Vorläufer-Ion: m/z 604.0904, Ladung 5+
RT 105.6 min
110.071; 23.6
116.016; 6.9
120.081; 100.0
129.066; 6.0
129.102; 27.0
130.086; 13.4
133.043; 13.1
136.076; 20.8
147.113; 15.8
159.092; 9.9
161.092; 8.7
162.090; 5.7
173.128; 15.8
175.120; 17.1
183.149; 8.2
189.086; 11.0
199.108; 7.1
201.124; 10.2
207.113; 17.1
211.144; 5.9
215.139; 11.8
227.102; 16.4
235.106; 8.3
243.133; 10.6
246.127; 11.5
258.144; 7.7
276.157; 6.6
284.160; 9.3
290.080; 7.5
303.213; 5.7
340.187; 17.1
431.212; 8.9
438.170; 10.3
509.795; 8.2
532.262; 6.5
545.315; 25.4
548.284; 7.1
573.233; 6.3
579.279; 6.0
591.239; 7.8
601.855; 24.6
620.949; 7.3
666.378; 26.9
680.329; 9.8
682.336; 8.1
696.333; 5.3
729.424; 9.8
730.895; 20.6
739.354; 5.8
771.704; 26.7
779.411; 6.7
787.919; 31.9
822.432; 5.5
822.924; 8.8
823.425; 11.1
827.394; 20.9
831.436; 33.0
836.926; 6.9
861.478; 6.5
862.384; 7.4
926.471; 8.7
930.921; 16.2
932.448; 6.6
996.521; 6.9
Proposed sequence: TSIEC(+57.02)LPELIHAC(+57.02)EGKDHVFSSMVEK 99%
Intensity explained: 46%
Bond coverage: 15 of 25
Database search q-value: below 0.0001
Taxon: Mus musculus
Explained peaks:
120.081 → imm F
129.102 → y1-H2O
771.704 → y20^3
110.071 → imm H
827.394 → y7
340.187 → int. LPE
930.921 → y16^2
147.113 → y1
130.086 → y1-NH3
133.043 → imm C(cam)
189.086 → b2
680.329 → y6
284.160 → b3-H2O
431.212 → b4
926.471 → y8
161.092 → a2
682.336 → y12^2
591.239 → b5
258.144 → y2-H2O
862.384 → y15^2
620.949 → y16^3
276.157 → y2
532.262 → y9^2
573.233 → b5-H2O
739.354 → y19^3
696.333 → y18^3

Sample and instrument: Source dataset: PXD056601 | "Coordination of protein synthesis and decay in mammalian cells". The sample was prepared from Mus musculus. Proteins were digested with trypsin. For these measurements the instrument was Orbitrap Exploris 480 and fragmentation was done by HCD.